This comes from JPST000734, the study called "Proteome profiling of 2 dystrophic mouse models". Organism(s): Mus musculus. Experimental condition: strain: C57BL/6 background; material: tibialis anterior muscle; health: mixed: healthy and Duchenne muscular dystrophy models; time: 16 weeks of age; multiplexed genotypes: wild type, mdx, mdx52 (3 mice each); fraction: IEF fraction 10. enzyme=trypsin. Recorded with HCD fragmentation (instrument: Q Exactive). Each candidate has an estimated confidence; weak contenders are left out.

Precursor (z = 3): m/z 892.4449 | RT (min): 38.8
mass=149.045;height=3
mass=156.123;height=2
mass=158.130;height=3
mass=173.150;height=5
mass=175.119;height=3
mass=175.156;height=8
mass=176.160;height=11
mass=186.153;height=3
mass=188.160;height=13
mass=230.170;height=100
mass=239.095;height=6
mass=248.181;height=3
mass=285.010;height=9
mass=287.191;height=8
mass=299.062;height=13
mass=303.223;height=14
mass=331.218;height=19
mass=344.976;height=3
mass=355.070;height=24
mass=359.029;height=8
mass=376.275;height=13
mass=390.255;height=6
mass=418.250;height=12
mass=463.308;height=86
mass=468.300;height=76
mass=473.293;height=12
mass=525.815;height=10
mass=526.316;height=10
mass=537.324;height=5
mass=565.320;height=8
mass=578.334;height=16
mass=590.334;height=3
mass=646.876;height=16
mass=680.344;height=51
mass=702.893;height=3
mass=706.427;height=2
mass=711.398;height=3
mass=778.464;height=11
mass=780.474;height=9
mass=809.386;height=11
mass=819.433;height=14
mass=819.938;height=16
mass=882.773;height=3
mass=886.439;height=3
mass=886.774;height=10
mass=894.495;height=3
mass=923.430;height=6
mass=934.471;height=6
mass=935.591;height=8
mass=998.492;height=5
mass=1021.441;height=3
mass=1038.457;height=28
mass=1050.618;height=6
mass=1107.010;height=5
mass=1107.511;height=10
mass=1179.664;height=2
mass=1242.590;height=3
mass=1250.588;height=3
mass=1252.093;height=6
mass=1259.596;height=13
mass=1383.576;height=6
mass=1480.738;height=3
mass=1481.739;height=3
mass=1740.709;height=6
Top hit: [TMT6plex]-TSFDENDSEELEDK[TMT6plex]DSK[TMT6plex]
Chance of being right: 99%
PTMs: a TMT 6/10/11-plex tag on the N-terminus, a TMT 6/10/11-plex tag on K14 and a TMT 6/10/11-plex tag on K17
Mass error: +2.3 ppm
Matched intensity: 75%
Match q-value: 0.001
Measured neutral mass: 2674.313 Da
Residues whose order the peaks leave open: S8-E9
Explained peaks: 230.170 intact tag, 463.308 y2, 468.300 y4++, 680.344 b4, 1038.457 b7, 331.218 b1, 646.876 y7++, 819.938 y10++ iso1, 578.334 y3, 819.433 y10++, 303.223 a1, 376.275 y1, 473.293 int. DK[TMT6plex], 418.250 b2, 809.386 b5, 1107.511 b15++ iso1, 886.774 parent-NH3+++, 526.316 y5++ iso1, 525.815 y5++, 565.320 b3, 935.591 y4, 1383.576 b10, 1050.618 y5, 923.430 b6, 390.255 a2, 1107.010 b15++, 537.324 a3, 998.492 y13++, 590.334 y6++, 886.439 parent-H2O+++, 711.398 y8++, 1179.664 y6